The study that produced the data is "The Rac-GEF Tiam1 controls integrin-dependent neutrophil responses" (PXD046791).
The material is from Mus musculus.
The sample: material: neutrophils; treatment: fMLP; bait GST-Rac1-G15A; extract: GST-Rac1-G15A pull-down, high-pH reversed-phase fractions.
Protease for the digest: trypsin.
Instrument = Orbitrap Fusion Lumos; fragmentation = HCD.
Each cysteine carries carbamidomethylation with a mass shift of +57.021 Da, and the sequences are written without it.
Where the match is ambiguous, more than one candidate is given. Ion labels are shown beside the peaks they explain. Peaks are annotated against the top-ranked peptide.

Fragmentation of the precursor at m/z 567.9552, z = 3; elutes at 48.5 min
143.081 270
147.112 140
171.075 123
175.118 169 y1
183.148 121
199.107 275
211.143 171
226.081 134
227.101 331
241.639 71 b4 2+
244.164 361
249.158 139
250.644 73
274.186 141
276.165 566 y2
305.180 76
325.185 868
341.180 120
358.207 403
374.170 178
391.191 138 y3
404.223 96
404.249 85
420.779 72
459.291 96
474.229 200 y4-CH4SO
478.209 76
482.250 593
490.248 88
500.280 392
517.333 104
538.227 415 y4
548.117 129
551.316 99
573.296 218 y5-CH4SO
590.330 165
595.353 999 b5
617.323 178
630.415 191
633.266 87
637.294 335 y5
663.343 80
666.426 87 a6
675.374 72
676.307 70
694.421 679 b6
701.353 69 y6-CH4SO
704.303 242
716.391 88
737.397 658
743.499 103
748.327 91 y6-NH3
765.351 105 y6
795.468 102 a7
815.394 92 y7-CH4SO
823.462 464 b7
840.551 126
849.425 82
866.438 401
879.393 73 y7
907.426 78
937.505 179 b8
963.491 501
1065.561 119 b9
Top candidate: [+26.0157]-IRADIVENQVM[+15.9949]DTR
Confidence: 60%